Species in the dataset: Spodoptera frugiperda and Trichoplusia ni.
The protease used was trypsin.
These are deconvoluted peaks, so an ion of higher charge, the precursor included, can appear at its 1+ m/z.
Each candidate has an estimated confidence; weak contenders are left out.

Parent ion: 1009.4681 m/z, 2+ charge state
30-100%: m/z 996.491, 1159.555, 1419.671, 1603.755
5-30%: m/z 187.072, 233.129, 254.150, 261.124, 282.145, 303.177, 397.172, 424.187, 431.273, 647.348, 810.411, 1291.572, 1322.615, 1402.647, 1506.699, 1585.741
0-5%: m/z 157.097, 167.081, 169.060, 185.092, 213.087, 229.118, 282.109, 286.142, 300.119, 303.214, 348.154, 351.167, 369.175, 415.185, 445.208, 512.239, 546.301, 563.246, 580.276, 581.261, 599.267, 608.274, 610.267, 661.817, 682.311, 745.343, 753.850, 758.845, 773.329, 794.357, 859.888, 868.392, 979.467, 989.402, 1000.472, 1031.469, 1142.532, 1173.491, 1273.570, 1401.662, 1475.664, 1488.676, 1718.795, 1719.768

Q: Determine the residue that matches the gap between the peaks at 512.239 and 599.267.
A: They sit 87.028 apart, and that matches serine (S) (residue mass 87.032).

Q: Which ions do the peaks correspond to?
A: 1419.671 y10, 1603.755 y12, 996.491 y7, 1159.555 y8, 431.273 y3, 810.411 y6, 1506.699 y11, 1322.615 y9, 647.348 y5, 397.172 b4-H2O, 1585.741 y12-H2O, 282.145 b3-H2O, 424.187 int PYY, 233.129 int PY-CO, 261.124 int PY, 187.072 b2, 1402.647 y10-NH3, 581.261 b6-H2O, 185.092 int PS, 415.185 b4, 753.850 y11 2+, 580.276 y8 2+, 1718.795 y13, 157.097 int PS-CO, 599.267 b6, 546.301 y4, 300.119 int DPS, 1401.662 y10-H2O, 445.208 int PSPY, 859.888 y13 2+, 167.081 int PS-H2O, 169.060 b2-H2O, 610.267 int PYYW, 979.467 y7-NH3, 213.087 int DP, 303.214 y2, 608.274 int PSPYY, 794.357 int PSPYYW, 282.109 int DPS-H2O, 1000.472 p-H2O 2+, 1142.532 y8-NH3, 512.239 b5, 661.817 y9 2+, 348.154 int SPY, 286.142 int GID, 773.329 int PYYWY, 229.118 int ID, 745.343 y11-NH3 2+

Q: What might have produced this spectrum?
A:
#1 EGIDPSPYYWYTDQRK: 99%